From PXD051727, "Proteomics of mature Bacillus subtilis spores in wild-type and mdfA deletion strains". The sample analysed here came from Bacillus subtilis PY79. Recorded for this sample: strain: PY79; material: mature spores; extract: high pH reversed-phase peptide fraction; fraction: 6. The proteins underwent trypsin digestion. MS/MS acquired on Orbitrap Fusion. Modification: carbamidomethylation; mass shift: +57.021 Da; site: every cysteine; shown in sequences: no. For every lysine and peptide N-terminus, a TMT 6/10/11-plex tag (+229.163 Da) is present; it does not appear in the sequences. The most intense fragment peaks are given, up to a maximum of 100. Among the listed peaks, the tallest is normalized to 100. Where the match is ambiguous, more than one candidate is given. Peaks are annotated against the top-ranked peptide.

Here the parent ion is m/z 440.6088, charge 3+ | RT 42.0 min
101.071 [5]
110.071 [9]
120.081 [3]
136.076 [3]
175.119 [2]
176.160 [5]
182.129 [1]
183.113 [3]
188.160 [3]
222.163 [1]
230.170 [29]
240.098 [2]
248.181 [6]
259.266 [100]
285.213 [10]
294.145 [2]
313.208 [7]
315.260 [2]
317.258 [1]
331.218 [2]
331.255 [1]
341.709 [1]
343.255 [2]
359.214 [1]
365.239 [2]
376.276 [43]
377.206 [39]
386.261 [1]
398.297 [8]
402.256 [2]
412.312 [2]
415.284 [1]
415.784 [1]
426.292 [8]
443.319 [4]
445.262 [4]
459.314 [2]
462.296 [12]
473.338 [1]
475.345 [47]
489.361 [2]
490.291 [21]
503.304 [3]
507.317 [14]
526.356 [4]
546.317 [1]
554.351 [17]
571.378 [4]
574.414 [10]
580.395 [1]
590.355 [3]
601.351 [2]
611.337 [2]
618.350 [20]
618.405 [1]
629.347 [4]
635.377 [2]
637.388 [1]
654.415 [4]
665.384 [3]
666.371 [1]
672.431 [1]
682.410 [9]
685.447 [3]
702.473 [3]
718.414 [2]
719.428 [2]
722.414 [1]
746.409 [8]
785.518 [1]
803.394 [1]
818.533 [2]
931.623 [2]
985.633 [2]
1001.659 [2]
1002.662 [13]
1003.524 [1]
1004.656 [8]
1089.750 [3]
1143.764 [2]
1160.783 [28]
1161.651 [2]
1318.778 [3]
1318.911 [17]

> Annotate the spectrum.
y1 +K	376.28
y2 +V	475.35
y3 +V	574.41
y4 +Q	702.47
b1 +M[+15.9949]	377.21
b2 +L	490.29
b3 +Q	618.35
b4 +Q	746.41
y4-NH3	685.45
b2-CH4SO	426.29
b3-CH4SO	554.35
b4-CH4SO	682.41
a2	462.30
a3	590.36
a4	718.41
Q immonium	101.07
whole tag	230.17

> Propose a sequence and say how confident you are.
{"M[+15.9949]LQQVVK": "confident, 99%"}